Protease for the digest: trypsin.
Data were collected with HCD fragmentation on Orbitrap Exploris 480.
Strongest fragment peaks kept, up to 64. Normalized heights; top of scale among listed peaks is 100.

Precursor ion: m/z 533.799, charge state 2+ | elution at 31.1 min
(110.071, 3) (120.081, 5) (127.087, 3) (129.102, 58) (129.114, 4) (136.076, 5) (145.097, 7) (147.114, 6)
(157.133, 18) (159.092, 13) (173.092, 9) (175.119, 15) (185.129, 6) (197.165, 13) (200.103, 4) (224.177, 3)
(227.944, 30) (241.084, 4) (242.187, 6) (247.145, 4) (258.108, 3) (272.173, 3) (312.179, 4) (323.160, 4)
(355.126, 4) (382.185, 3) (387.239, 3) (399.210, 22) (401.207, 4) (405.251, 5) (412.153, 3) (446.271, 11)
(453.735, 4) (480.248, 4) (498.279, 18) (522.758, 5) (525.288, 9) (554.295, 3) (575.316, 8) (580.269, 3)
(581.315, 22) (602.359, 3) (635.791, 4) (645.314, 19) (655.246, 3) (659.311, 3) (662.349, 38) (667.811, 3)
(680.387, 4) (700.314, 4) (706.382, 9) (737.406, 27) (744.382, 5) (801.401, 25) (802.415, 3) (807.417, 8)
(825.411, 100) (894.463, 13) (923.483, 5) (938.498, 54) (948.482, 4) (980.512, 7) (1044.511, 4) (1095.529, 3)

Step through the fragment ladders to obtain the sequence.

Precursor m/z 533.799, charge 2+, neutral mass 1065.583 Da.

y series, C-terminal residue first, counted from water plus a proton (19.018):
y1 175.119: +156.101 = R
y? 446.271: +271.152 = a stretch of undetermined residues
y? 575.316: +129.045 = E
y? 662.349: +87.033 = S
y? 825.411: +163.062 = Y
y? 938.498: +113.087 = L/I
Step from the final y ion to the whole peptide (MH+): 128.09 = K

In the b series, reading runs from the N-terminus and begins at a proton (1.007):
b2 242.187: +241.180 = possibly K + L/I (order not shown)
b3 405.251: +163.064 = Y

Result: KLYSE[271.152 Da]R, incomplete where a mass is shown. L = Leu or Ile.

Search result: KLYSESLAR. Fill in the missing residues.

271.152 Da is SLA, whose residues add up to 271.153.
Whole peptide: calculated 1065.582 Da, measured 1065.583.

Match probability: 99%
Annotated peaks: 129.114 = Imm-R | 136.076 = Imm-Y | 175.119 = y(1)+ | 224.177 = b(2)-H2O+ | 242.187 = b(2)+ | 323.160 = y(6)-NH3++ | 387.239 = b(3)-H2O+ | 401.207 = int. ESLA | 405.251 = b(3)+ | 446.271 = y(4)+ | 525.288 = precursor-NH3++ | 575.316 = y(5)+ | 662.349 = y(6)+ | 825.411 = y(7)+ | 938.498 = y(8)+